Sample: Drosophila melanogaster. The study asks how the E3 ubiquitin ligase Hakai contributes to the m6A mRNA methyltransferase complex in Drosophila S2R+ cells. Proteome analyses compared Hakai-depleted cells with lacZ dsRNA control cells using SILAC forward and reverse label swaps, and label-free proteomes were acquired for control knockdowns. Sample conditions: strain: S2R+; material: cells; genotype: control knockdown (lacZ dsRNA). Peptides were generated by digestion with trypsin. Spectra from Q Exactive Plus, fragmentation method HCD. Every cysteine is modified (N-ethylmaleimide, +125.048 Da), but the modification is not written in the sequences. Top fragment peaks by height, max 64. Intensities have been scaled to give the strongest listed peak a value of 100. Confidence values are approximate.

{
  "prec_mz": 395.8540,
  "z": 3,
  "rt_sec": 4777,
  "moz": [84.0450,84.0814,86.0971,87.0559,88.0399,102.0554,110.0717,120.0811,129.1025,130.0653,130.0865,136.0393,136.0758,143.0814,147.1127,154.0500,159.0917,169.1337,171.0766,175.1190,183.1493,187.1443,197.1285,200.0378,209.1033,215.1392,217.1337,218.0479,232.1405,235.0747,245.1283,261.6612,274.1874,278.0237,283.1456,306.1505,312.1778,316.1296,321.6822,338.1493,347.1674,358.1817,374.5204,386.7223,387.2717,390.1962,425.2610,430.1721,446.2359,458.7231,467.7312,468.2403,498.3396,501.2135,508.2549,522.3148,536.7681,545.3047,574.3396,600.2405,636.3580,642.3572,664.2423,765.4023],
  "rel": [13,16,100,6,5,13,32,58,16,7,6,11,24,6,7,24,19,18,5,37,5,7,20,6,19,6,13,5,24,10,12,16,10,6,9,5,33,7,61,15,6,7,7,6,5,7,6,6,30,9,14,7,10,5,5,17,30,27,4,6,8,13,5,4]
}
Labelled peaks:
ion	m/z
Imm-L/I	86.0971
y1	175.1190
y2	312.1778
Imm-H	110.0717
Imm-W	159.0917
y4	522.3148
y4^2	261.6612
y7-NH3^2	467.7312
Imm-E-H2O	84.0450
Imm-E	102.0554
b2	235.0747
y5	636.3580
precursor-CH4SO^3	374.5204
y3	425.2610
int WEN	430.1721
b5-CH4SO	600.2405
Imm-N	87.0559
b5	664.2423
b2-CH4SO	171.0766
y6	765.4023
Proposed peptides:
* SM(ox)WENPIHR (confidence 99%)
Modified residues: oxidation on M2; Mass error: +0.4 ppm; Share of listed intensity explained: 38%; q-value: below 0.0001; Protein match: Ubiquitin conjugation factor E4 B (Ube4B, Q9VK44); Location: 915-923; Protein's organism: Drosophila melanogaster; Neutral mass: 1184.540 Da; Residues the ladder does not order: S1-M2
Likely co-fragmented peptide: FPVVDGR/2 at m/z 395.22, with y2 232.1405, b2 245.1283, y3 347.1674, y4 446.2359, y5 545.3047, y6 642.3572